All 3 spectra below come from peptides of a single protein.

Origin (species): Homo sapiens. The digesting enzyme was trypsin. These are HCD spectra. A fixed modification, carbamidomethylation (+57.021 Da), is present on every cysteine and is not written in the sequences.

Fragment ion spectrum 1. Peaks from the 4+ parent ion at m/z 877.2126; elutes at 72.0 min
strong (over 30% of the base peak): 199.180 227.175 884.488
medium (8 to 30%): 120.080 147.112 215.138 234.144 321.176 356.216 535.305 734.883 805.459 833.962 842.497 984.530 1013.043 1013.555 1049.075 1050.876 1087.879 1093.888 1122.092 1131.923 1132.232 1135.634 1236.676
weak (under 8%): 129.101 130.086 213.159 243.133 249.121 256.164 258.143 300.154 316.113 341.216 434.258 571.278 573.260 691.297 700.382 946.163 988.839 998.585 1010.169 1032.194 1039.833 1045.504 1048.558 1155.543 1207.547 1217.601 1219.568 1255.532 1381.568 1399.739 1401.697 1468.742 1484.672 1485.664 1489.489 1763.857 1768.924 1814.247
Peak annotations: y_1 +K = 147.112; y_2 +S = 234.144; y_3 +S = 321.176; y_4 +I = 434.258; y_5 +T = 535.305; y_8 +PPI = 842.497; y_9 +R = 998.585; y_10 +H = 1135.634; y_12 +YT = 1399.739; y_12 2+ = 700.382; y_14 2+ +PL = 805.459; y_15 2+ +G = 833.962; y_16 2+ +T = 884.488; y_18 2+ +SI = 984.530; y_19 2+ +G = 1013.043; y_20 2+ +A = 1048.558; y_21 2+ +F = 1122.092; y_27 3+ = 988.839; y_29 3+ +GE = 1050.876; y_30 3+ +E = 1093.888; b_2 +LL = 227.175; b_3 +E = 356.216; y_1-H2O = 129.101; y_1-NH3 = 130.086; b_20-NH3 2+ = 1045.504; a_2 = 199.180; int. IT = 215.138; int. LE = 243.133; int. TF = 249.121; int. GSI = 258.143; int. LEG = 300.154; int. EGE = 316.113; imm(F) = 120.080
Hits: {"LLEGEETRFSTFAGSITGPLYTHRPPITISSK": 0.99}

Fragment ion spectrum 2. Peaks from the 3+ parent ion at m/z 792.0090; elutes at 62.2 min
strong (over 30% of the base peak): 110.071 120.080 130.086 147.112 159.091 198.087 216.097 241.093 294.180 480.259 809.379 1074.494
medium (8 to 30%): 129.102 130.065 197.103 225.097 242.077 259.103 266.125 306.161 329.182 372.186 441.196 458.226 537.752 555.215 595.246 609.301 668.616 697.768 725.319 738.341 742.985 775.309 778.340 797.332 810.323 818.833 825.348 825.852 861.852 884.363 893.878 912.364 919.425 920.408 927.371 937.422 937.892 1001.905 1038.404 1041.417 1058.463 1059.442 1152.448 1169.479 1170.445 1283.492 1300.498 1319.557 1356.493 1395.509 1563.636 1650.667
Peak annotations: y_1 +K = 147.112; y_2 +F = 294.180; y_3 +W = 480.259; y_4 +E = 609.301; y_5 +E = 738.341; y_6 +A = 809.379; y_8 +HQ = 1074.494; y_8 2+ = 537.752; y_13 2+ = 825.348; y_14 2+ +H = 893.878; y_16 2+ +ES = 1001.905; y_17 2+ +L = 1058.463; b_2 +[Carbamyl]-SQ = 259.103; b_3 +L = 372.186; b_6 +ESH = 725.319; b_8 +SD = 927.371; b_10 +QN = 1169.479; b_14 2+ = 818.833; y_1-H2O = 129.102; y_1-NH3 = 130.086; y_7-H2O = 919.425; y_7-NH3 = 920.408; b_2-H2O = 241.093; b_2-NH3 = 242.077; b_9-NH3 = 1038.404; b_10-NH3 = 1152.448; b_11-NH3 = 1283.492; b_14-NH3 2+ = 810.323; int. SH-CO = 197.103; int. SH = 225.097; int. HQ = 266.125; int. QLES = 458.226; imm(H) = 110.071; imm(F) = 120.080; imm(W) = 159.091; y_13 2+ 13C = 825.852
Hits: {"[Carbamyl]-SQLESHSDQNMHQAEEWFK": 0.99}

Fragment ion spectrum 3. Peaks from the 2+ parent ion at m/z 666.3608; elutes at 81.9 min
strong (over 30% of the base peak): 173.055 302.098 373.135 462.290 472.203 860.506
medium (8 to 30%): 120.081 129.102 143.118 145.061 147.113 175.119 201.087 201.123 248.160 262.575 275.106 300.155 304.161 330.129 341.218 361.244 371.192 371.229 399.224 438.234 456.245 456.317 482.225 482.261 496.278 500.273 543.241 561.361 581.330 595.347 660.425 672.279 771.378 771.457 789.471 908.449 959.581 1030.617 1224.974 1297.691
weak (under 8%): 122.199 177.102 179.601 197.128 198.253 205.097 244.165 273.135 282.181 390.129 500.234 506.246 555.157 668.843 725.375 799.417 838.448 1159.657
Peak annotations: y_1 +K = 147.113; y_2 +T = 248.160; y_3 +I = 361.244; y_4 +T = 462.290; y_5 +V = 561.361; y_6 +V = 660.425; y_7 +E = 789.471; y_8 +A = 860.506; y_9 +V = 959.581; y_10 +A = 1030.617; y_11 +E = 1159.657; b_1 +[Carbamyl]-E = 173.055; b_2 +E = 302.098; b_3 +A = 373.135; b_4 +V = 472.203; b_5 +A = 543.241; b_6 +E = 672.279; y_1-H2O = 129.102; y_7-H2O = 771.457; a_1 = 145.061; int. EA = 201.087; int. VT = 201.123; int. EAV = 300.155; int. EAVA = 371.192; int. VAEV = 399.224
Hits: {"[Carbamyl]-EEAVAEVVTITK": 0.99}

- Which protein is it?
  Neurofilament medium polypeptide (NEFM, P07197).

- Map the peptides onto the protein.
  SQLESHSDQNMHQAEEWFK (275-293), LLEGEETRFSTFAGSITGPLYTHRPPITISSK (404-435), EEAVAEVVTITK (740-751).

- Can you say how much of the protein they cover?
  7%, that is 63 of 916 residues.